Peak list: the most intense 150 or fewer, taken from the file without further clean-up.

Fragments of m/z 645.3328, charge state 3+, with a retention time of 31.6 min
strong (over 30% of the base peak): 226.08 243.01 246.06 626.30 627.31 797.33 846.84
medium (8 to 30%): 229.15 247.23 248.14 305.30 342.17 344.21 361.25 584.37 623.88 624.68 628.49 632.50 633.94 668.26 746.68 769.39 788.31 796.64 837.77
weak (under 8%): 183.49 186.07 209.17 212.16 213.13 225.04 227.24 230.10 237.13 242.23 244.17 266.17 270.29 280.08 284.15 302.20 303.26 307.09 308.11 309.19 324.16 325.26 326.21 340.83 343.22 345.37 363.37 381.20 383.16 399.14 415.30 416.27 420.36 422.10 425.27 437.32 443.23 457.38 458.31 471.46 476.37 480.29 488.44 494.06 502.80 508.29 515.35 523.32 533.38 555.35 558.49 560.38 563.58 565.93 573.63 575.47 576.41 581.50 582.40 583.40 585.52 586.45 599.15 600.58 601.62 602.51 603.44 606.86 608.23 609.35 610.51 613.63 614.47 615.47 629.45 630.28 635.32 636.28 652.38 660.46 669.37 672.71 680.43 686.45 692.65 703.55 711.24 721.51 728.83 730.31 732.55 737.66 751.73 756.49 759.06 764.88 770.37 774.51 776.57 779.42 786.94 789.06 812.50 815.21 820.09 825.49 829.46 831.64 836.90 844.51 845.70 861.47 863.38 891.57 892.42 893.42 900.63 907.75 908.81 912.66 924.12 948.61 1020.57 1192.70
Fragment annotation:
y14++	746.68
y15++	797.33
y16++	846.84
b2	243.01
b3	342.17
b4	443.23
b2-NH3	226.08
y15-H2O++ or y15-NH3++	788.31
y16-H2O++ or y16-NH3++	837.77
Interpretation: NQVTATK(cam)ADGSTQVIDTK (uncertain); alternatively NQVTATKAD(cam)GSTQVIDTK (outside chance)
Localization is not certain.
Protein: Dihydrolipoyl dehydrogenase, mitochondrial (Dld, O08749); Position in protein: 160-177; Organism: Mus musculus

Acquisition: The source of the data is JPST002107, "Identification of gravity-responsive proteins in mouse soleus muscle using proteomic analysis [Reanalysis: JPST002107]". Origin (species): Mus musculus. Enzymatic digestion was performed using trypsin. Fragmentation was carried out by CID, with LTQ Orbitrap Elite as the instrument. Fragments were measured at unit resolution, so match them within 0.5 m/z.